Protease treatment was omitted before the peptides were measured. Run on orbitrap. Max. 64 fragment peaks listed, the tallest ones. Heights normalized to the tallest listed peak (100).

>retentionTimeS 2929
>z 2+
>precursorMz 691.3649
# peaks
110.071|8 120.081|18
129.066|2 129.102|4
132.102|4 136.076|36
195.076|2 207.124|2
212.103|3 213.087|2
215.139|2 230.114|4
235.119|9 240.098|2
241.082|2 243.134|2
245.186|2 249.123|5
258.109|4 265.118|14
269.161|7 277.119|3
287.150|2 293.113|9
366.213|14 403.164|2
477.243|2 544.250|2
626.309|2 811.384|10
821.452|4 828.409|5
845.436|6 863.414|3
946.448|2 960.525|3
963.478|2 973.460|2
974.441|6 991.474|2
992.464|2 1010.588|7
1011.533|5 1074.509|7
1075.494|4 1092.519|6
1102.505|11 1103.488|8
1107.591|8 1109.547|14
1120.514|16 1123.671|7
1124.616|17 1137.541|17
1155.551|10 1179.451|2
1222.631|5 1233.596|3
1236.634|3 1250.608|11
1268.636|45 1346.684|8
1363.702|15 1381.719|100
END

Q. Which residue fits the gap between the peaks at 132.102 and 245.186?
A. The spacing comes out at 113.084. That corresponds to leucine or isoleucine (L/I), residue mass 113.084.

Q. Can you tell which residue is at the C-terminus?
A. Leucine or isoleucine, symbol L/I.

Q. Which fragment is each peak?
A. 1381.719 is precursor, 136.076 is immonium Y, 120.081 is immonium F, 1137.541 is b8, 1124.616 is y8, 1120.514 is b8-NH3, 1109.547 is a8, 1107.591 is y8-NH3, 845.436 is b6, 828.409 is b6-NH3, 230.114 is a2, 132.102 is y1, 821.452 is y6, 258.109 is b2, 1233.596 is b9-NH3, 960.525 is y7-NH3, 1236.634 is y9-NH3, 991.474 is b7-NH3, 245.186 is y2, 240.098 is b2-H2O, 241.082 is b2-NH3, 544.250 is b4-NH3

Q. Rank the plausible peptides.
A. QEFRQRYEIL (confidence 99%)

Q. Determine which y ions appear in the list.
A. y1, y2, y6 and y8.

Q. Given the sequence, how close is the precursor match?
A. m/z (calc) = 691.3648; error = +0.2 ppm.

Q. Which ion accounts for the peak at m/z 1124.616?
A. The identity of the m/z 1124.616 peak is y8: the last 8 residues (FRQRYEIL), charge 1+.

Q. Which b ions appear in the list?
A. b2, b6 and b8.